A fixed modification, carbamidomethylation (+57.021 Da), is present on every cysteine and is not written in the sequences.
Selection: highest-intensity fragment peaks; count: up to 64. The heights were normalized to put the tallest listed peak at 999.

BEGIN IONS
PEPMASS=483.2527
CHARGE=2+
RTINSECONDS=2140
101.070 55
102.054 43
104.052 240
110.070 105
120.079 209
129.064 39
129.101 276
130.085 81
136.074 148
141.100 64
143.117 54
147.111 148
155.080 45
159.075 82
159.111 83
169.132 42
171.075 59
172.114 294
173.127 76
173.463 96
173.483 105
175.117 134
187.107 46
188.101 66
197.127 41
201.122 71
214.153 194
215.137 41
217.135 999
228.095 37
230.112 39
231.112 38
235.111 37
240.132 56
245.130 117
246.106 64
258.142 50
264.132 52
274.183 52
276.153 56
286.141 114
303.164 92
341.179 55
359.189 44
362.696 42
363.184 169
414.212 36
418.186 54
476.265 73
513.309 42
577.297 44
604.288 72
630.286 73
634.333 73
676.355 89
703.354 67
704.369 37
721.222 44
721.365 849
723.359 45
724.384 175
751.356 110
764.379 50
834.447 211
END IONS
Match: MLSGTISEK [very high, 99%]
Theoretical neutral mass: 964.4899 Da
Precursor error: +0.9 ppm
Observed mass: 964.491 Da
Stretches of unproven order: G4-T5
Annotation: 217.135: a2+; 721.365: y7+; 129.101: y1-H2O+; 104.052: immonium M; 834.447: y8+; 363.184: y3+; 147.111: y1+; 245.130: b2+; 159.075: GT internal; 130.085: y1-NH3+; 173.127: LS-CO internal; 476.265: y4+; 634.333: y6+; 201.122: LS internal; 703.354: y7-H2O+; 246.106: SGT internal; 276.153: y2+; 258.142: y2-H2O+; 359.189: LSGT internal; 102.054: immonium E; 197.127: TI-H2O internal; 215.137: TI internal; 228.095: SGT-H2O internal

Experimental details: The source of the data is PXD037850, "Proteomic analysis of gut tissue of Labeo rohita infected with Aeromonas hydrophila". Sample organism: Labeo rohita. Experimental condition: material: intestine tissue; treatment: vehicle (PBS injection); time: 48 hours post infection. The digest was prepared with trypsin. Fragmentation by HCD; spectra measured on Orbitrap Fusion.